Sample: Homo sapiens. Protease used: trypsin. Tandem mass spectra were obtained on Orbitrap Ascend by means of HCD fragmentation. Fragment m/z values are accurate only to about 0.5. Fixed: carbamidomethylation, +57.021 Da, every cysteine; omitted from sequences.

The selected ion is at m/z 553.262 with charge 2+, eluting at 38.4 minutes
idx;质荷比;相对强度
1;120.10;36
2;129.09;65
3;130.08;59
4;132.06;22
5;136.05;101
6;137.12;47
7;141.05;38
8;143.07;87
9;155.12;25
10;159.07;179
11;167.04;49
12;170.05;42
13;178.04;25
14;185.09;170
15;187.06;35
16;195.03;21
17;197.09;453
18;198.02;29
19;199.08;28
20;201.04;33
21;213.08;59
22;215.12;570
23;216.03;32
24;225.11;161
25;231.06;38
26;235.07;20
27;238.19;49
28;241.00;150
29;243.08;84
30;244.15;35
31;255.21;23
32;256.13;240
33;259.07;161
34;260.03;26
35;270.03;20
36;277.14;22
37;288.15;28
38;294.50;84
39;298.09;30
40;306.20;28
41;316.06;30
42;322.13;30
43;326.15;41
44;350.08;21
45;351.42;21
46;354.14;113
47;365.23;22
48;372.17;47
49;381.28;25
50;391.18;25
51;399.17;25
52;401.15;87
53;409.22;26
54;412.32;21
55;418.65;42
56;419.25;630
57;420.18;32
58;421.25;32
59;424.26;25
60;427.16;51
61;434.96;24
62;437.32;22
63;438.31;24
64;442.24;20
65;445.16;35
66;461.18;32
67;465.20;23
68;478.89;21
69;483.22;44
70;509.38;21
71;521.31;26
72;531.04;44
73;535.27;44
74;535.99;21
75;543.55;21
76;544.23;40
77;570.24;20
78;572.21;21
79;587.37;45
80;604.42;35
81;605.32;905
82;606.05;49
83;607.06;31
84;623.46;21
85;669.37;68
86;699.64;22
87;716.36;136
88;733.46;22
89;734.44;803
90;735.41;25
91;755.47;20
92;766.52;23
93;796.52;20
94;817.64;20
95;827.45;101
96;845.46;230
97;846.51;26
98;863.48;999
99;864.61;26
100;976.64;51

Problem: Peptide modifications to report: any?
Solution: Yes, the peptide carries a heavy SILAC label on R8.

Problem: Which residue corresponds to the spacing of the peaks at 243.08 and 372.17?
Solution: The interval measures 129.09 and matches glutamate (E), residue mass 129.04.

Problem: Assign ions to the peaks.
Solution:
mz,ion
185.09,y1
256.13,y2
419.25,y3
605.32,y4
734.44,y5
863.48,y6
243.08,b2
372.17,b3
238.19,y2-H2O
401.15,y3-H2O
716.36,y5-H2O
845.46,y6-H2O
225.11,b2-H2O
354.14,b3-H2O
483.22,b4-H2O
669.37,b5-H2O
215.12,a2
136.05,imm. Y
159.07,imm. W
420.18,y3 13C
735.41,y5 13C
846.51,y6-H2O 13C
864.61,y6 13C

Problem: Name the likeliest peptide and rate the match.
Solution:
#1 ELEEWYAR[+10.0083] [firm, 99%]

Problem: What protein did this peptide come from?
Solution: Clathrin light chain A (CLTA, P09496), residues 142 to 149.

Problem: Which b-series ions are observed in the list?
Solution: b2 and b3.